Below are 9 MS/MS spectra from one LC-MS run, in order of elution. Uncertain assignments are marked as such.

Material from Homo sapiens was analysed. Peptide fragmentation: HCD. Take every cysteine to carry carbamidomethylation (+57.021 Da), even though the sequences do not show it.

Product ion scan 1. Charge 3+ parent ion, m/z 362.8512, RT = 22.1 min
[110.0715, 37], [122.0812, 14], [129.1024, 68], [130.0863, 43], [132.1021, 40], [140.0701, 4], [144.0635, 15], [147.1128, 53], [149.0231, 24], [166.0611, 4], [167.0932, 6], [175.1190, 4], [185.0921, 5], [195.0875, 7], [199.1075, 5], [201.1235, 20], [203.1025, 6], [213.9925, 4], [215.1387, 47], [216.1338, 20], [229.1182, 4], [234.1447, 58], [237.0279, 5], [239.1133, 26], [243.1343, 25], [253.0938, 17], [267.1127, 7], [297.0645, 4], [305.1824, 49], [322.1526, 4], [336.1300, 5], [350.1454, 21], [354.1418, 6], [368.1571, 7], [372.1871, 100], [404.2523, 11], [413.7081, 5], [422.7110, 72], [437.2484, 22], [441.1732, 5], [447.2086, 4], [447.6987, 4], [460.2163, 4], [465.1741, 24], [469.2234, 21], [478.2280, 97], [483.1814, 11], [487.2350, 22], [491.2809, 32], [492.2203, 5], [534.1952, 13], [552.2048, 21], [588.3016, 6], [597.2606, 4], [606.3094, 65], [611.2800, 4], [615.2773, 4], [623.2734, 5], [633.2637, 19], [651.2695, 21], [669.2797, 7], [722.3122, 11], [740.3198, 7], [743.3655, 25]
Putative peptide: LETHDSVASK
Posterior probability: 0.99
Elemental formula: C45H75N13O18
Theoretical neutral mass: 1085.5353 Da
Share of listed intensity explained: 71%
Species: Homo sapiens
Peak identities: y7(2+) 372.1871, y9-H2O(2+) 478.2280, y8(2+) 422.7110, y1-H2O 129.1024, y6 606.3094, y2 234.1447, y1 147.1128, y3 305.1824, a2 215.1387, y1-NH3 130.0863, Imm-H 110.0715, y5 491.2809, internal TH 239.1133, b2 243.1343, y7 743.3655, y9(2+) 487.2350, internal ETH-H2O 350.1454, y2-H2O 216.1338, internal HD 253.0938, internal ETHD 483.1814, y4 404.2523, internal ETH 368.1571, y6-H2O 588.3016, internal THD 354.1418, internal THDS 441.1732, internal THD-H2O 336.1300, y8-H2O(2+) 413.7081

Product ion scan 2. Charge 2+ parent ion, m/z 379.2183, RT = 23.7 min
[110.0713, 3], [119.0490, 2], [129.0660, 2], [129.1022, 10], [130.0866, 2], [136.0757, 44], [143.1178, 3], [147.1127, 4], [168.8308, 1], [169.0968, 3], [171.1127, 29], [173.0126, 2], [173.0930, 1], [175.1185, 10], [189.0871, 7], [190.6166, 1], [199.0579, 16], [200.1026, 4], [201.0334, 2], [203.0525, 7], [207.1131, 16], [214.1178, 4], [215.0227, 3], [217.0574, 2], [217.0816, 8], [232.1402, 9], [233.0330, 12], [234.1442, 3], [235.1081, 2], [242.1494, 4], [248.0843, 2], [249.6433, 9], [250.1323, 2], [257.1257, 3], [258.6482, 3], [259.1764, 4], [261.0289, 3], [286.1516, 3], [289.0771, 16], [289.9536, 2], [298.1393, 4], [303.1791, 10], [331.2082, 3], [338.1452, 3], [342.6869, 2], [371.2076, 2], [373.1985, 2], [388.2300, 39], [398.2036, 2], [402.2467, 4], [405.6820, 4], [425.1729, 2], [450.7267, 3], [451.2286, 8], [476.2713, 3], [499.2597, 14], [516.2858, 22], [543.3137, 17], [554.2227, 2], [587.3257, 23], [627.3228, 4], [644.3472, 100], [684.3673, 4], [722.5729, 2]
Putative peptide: IGAQGVGR
Posterior probability: 0.99
Elemental formula: C31H56N12O10
Theoretical neutral mass: 756.4242 Da
Share of listed intensity explained: 51%
Peak identities: y7 644.3472, y4 388.2300, b2 171.1127, y6 587.3257, y5 516.2858, y5-NH3 499.2597, y1 175.1185, y2 232.1402, internal AQ 200.1026, internal GVG 214.1178, y7-NH3 627.3228, b3 242.1494, y5(2+) 258.6482, y3 331.2082, a2 143.1178, internal GAQ 257.1257, y4-NH3 371.2076, internal GA 129.0660, y5-NH3(2+) 250.1323

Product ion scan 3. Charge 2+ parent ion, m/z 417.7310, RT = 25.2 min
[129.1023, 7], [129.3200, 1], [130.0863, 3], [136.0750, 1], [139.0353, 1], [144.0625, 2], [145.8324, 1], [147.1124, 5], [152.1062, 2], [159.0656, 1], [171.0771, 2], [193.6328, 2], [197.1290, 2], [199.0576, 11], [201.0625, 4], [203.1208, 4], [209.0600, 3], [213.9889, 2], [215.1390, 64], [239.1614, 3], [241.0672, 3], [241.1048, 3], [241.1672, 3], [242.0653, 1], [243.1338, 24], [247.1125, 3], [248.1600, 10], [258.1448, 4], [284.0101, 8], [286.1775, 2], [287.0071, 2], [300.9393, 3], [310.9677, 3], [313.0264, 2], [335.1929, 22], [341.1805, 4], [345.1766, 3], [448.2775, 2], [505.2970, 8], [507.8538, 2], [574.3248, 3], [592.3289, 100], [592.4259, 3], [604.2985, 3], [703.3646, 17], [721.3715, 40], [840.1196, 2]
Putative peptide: LESGISTK
Posterior probability: 0.99
Elemental formula: C35H63N9O14
Theoretical neutral mass: 833.4494 Da
Share of listed intensity explained: 77%
Species: Homo sapiens
Peak identities: y6 592.3289, a2 215.1390, y7 721.3715, b2 243.1338, y3 335.1929, y7-H2O 703.3646, y2 248.1600, y5 505.2970, y1-H2O 129.1023, y1 147.1124, internal SGI 258.1448, internal SGIS 345.1766, y1-NH3 130.0863, y4 448.2775

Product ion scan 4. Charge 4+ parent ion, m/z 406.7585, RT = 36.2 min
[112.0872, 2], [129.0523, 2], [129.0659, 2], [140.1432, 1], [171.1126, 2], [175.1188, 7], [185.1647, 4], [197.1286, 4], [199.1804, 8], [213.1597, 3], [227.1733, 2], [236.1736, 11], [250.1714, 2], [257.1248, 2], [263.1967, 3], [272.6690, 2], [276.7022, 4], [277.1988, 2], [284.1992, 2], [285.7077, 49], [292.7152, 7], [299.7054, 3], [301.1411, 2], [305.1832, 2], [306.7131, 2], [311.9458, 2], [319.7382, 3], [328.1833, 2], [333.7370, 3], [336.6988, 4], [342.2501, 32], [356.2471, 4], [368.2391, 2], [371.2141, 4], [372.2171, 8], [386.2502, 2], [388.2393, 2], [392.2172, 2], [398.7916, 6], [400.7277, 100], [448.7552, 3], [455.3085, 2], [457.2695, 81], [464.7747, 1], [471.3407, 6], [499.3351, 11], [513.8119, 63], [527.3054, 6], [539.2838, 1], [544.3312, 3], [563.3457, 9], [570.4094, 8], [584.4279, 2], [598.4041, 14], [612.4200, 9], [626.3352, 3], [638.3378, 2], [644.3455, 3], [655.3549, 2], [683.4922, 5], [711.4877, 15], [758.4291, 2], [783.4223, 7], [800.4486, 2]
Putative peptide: RKTLVLIGAQGVGRR
Posterior probability: 0.99
Elemental formula: C70H130N26O18
Theoretical neutral mass: 1623.0056 Da
Share of listed intensity explained: 72%
Peak identities: y8(2+) 400.7277, y9(2+) 457.2695, y10(2+) 513.8119, b6 711.4877, b5 598.4041, b4 499.3351, y11(2+) 563.3457, a5 570.4094, internal LI-CO 199.1804, y7(2+) 372.2171, y1 175.1188, y8-NH3 783.4223, a4 471.3407, y5-NH3 527.3054, a6 683.4922, internal LV-CO 185.1647, b6(2+) 356.2471, y3-NH3 371.2141, y6(2+) 336.6988, y9-NH3(2+) 448.7552, b5(2+) 299.7054, internal LV 213.1597, y5 544.3312, b3 386.2502, y8 800.4486, internal LIG 284.1992, y3 388.2393, internal LI 227.1733, y8-NH3(2+) 392.2172, y6-NH3(2+) 328.1833, internal GA 129.0659, y5(2+) 272.6690, b3-H2O 368.2391, internal GAQ 257.1248, Imm-R-NH3 112.0872, internal IG 171.1126, b4(2+) 250.1714, y9(3+) 305.1832

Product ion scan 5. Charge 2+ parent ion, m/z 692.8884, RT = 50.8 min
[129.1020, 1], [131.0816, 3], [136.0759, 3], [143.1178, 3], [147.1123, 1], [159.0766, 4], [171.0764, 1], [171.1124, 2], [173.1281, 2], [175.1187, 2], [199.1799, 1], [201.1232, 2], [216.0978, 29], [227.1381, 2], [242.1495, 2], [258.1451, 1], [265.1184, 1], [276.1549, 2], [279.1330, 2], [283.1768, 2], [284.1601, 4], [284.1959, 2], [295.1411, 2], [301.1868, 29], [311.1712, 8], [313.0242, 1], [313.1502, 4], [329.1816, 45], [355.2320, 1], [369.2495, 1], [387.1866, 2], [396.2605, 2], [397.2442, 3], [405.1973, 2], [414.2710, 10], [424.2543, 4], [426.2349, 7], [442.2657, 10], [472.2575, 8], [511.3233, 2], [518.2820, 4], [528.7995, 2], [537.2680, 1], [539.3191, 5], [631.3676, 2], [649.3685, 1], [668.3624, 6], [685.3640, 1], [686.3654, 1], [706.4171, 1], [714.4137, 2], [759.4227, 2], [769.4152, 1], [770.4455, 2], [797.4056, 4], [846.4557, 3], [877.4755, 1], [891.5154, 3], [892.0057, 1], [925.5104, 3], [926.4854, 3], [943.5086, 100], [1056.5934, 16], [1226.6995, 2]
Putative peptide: SAGLIPSQLLEEK
Posterior probability: 0.99
Elemental formula: C61H105N15O21
Theoretical neutral mass: 1383.7609 Da
Share of listed intensity explained: 86%
Species: Homo sapiens
Peak identities: y8 943.5086, b4 329.1816, a4 301.1868, b3 216.0978, y9 1056.5934, a5 414.2710, b5 442.2657, b4-H2O 311.1712, y8(2+) 472.2575, internal IPSQ 426.2349, internal PSQLLE 668.3624, b6 539.3191, b2 159.0766, b5-H2O 424.2543, internal PSQ 313.1502, y4 518.2820, y7 846.4557, a2 131.0816, internal GL-CO 143.1178, y8-NH3 926.4854, y5 631.3676, internal PSQ-H2O 295.1411, y3 405.1973, internal QL 242.1495, y11 1226.6995, y3-H2O 387.1866, y6 759.4227, internal GLI 284.1959, y9(2+) 528.7995, y2 276.1549, internal GL 171.1124, a6 511.3233, y1 147.1123, y12(2+) 649.3685, y1-H2O 129.1020, y2-H2O 258.1451, internal QLL 355.2320

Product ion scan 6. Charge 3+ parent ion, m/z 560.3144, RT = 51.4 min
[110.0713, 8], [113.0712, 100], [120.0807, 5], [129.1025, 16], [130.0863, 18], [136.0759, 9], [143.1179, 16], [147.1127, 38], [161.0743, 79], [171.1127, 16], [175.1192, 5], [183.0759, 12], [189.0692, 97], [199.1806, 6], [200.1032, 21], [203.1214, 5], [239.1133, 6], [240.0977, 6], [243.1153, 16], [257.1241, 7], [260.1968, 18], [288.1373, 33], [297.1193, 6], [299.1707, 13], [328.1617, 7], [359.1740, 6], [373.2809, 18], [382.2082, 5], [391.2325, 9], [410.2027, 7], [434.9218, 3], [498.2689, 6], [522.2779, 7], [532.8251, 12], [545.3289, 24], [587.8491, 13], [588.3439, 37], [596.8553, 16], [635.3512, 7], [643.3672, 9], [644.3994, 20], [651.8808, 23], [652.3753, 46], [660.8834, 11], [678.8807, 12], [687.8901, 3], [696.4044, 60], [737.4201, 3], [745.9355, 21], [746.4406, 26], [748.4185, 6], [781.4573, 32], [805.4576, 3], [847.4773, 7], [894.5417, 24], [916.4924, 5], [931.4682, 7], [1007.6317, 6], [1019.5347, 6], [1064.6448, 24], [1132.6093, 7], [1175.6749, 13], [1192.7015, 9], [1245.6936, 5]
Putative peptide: GMVAQQGLLHVGDIIK
Posterior probability: 0.99
Elemental formula: C74H127N21O21S
Theoretical neutral mass: 1677.9236 Da
Share of listed intensity explained: 75%
Species: Homo sapiens
Peak identities: b2 189.0692, a2 161.0743, y13(2+) 696.4044, y12-NH3(2+) 652.3753, y1 147.1127, y11-NH3(2+) 588.3439, b3 288.1373, y7 781.4573, y14(2+) isotope 746.4406, y8 894.5417, y10 1064.6448, y5 545.3289, y12-H2O(2+) 651.8808, y14(2+) 745.9355, internal AQ 200.1032, y6 644.3994, y2 260.1968, y3 373.2809, y1-NH3 130.0863, internal VA-CO 143.1179, y1-H2O 129.1025, internal VA 171.1127, y11(2+) 596.8553, y11-H2O(2+) 587.8491, y11-NH3 1175.6749, internal VAQ 299.1707, y10(2+) 532.8251, y12(2+) 660.8834, y7(2+) 391.2325, y11 1192.7015, Imm-H 110.0713, internal AQQ 328.1617, internal QQ 257.1241, b4 359.1740, y9 1007.6317, y14-NH3(2+) 737.4201, y13-NH3(2+) 687.8901

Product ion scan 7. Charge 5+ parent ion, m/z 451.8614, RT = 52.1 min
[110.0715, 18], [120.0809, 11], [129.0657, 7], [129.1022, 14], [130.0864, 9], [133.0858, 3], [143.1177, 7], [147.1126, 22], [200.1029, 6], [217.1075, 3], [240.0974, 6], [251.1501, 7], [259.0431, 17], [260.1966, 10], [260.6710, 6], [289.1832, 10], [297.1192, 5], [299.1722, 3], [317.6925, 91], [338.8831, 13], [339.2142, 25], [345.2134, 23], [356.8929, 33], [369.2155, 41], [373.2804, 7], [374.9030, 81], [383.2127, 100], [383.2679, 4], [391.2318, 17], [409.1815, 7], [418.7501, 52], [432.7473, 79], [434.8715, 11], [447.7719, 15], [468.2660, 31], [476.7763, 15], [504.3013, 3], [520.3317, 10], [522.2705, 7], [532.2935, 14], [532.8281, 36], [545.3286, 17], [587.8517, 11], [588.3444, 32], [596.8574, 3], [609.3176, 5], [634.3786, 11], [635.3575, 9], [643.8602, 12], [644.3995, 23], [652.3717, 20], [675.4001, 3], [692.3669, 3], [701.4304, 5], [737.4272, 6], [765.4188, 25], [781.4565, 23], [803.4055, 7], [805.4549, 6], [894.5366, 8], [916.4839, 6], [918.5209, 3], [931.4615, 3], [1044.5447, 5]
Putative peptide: RILHGGMVAQQGLLHVGDIIK
Posterior probability: 0.99
Elemental formula: C100H171N31O26S
Theoretical neutral mass: 2254.2732 Da
Share of listed intensity explained: 61%
Species: Homo sapiens
Peak identities: b7(2+) 383.2127, b6(2+) 317.6925, b8(2+) 432.7473, y10(2+) 532.8281, y11-NH3(2+) 588.3444, b9(2+) 468.2660, b7 765.4188, y7 781.4565, y6 644.3995, y1 147.1126, y12-NH3(2+) 652.3717, Imm-H 110.0715, y7(2+) 391.2318, y5 545.3286, y8(2+) 447.7719, b10(2+) 532.2935, y1-H2O 129.1022, b6 634.3786, y11-H2O(2+) 587.8517, b5(2+) 289.1832, b4 520.3317, y2 260.1966, y1-NH3 130.0864, y8 894.5366, y3 373.2804, internal HVGD 409.1815, internal LH 251.1501, internal AQ 200.1029, b4(2+) 260.6710, y14-NH3(2+) 737.4272, internal VAQ 299.1722, y11(2+) 596.8574

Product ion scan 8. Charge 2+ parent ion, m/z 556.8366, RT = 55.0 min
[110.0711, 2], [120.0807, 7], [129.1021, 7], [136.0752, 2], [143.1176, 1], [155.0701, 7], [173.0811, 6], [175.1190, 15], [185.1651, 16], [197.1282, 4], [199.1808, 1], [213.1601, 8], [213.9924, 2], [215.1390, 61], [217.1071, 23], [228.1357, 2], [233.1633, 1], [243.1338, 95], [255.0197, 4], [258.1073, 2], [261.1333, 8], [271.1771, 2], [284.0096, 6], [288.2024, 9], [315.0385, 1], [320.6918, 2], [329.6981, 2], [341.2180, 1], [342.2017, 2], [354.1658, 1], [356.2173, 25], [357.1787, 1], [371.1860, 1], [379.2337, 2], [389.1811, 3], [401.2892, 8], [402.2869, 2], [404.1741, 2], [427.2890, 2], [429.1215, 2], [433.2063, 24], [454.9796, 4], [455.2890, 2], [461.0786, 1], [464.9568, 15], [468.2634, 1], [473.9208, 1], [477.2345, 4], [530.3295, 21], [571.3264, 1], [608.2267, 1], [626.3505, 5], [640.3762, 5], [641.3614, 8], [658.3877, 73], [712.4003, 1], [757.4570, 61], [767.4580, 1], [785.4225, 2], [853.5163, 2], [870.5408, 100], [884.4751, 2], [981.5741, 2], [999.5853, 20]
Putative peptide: LELVQEILR
Posterior probability: 0.99
Elemental formula: C50H89N13O15
Theoretical neutral mass: 1111.6601 Da
Share of listed intensity explained: 78%
Species: Homo sapiens
Peak identities: y7 870.5408, b2 243.1338, y5 658.3877, a2 215.1390, y6 757.4570, b3 356.2173, y4 530.3295, y8 999.5853, internal LV-CO 185.1651, y1 175.1190, y2 288.2024, y3 401.2892, y5-NH3 641.3614, internal LV 213.1601, y5-H2O 640.3762, y8-H2O 981.5741, y6(2+) 379.2337, a4 427.2890, b4 455.2890, y5-H2O(2+) 320.6918, y7-NH3 853.5163, internal ELV 342.2017, internal QE 258.1073, y5(2+) 329.6981, y2-NH3 271.1771, internal VQ 228.1357, internal LVQ 341.2180, internal VQE 357.1787

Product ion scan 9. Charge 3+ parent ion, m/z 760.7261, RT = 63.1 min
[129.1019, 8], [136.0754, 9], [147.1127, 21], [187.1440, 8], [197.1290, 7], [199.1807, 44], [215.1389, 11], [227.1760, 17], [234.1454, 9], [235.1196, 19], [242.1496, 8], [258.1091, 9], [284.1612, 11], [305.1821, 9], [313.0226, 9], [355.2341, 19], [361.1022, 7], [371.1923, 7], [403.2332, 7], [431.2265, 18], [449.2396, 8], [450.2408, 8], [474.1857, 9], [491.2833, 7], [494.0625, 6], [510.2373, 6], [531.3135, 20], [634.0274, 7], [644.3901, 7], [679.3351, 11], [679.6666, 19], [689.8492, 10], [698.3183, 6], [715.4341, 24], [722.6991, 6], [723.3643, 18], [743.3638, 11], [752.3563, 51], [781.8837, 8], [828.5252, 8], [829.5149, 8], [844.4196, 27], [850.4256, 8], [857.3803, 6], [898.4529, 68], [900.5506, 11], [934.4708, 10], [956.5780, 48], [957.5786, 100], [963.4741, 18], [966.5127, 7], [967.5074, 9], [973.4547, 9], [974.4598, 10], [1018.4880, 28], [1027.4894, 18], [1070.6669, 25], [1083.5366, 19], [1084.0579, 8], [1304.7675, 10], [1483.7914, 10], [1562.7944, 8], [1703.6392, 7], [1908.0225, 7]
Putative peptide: ILQEPHFQSLLETHDSVASK at M+1
Posterior probability: 0.80
Lower-ranked matches: ILQEPHFQ[Deamidated]SLLETHDSVASK (0.05)
A deamidated peptide is hard to tell from a heavier isotope of the unmodified one.
Species: Homo sapiens
Peak identities for the leading candidate: y16(2+) 898.4529, a2 199.1807, y18-NH3(2+) 1018.4880, y8 844.4196, y1 147.1127, y19(2+) 1083.5366, b3 355.2341, b2 227.1760, y7 743.3638, y9 isotope 974.4598, y3 305.1821, y2 234.1454, y9 973.4547, y1-H2O 129.1019, internal LQE 371.1923, y5 491.2833, y19(3+) 722.6991